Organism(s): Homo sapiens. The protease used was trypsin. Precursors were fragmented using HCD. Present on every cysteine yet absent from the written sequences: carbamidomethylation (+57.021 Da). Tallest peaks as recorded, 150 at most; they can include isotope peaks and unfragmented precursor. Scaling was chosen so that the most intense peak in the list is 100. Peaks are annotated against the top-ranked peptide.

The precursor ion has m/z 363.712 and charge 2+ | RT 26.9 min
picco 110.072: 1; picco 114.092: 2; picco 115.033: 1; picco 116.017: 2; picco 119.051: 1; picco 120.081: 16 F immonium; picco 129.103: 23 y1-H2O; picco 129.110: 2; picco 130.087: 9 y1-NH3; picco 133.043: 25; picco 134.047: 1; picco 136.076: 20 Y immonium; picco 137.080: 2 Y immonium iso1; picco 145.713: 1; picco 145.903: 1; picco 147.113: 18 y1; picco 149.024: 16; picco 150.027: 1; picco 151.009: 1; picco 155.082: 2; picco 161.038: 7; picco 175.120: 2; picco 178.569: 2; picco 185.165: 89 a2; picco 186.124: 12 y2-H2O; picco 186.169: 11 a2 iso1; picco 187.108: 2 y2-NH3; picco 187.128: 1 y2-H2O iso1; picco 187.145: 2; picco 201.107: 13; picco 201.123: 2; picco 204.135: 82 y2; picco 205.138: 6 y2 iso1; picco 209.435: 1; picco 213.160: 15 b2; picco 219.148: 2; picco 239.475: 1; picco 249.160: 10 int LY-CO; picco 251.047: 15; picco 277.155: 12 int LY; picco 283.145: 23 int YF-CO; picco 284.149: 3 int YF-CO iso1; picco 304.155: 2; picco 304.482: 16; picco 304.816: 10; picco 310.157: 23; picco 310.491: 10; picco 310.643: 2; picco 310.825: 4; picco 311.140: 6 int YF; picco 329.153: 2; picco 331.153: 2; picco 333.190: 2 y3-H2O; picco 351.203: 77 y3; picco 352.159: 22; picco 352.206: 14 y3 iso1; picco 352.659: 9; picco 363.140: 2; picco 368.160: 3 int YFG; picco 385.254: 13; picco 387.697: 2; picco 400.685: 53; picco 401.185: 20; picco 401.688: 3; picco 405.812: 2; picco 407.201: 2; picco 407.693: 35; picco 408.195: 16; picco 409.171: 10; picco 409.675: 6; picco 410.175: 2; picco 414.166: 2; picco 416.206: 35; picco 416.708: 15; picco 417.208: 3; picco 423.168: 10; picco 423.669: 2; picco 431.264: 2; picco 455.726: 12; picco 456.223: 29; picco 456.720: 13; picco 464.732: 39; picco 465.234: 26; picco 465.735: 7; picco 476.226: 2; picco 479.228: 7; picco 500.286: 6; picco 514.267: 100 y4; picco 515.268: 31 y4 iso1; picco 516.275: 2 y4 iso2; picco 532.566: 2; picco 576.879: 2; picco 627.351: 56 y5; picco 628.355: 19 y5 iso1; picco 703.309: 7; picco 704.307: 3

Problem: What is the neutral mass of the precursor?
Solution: Mass (neutral) 725.409 Da, computed as (m/z − 1.00728) × 2.

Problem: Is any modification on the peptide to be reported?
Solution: Modifications to report: none.

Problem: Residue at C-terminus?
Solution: Lysine, written K.

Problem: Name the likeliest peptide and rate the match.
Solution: VLYFGK - very high, 99%

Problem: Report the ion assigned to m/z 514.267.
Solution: The ion at m/z 514.267 is y4, corresponding to the last 4 residues (YFGK), charge 1+.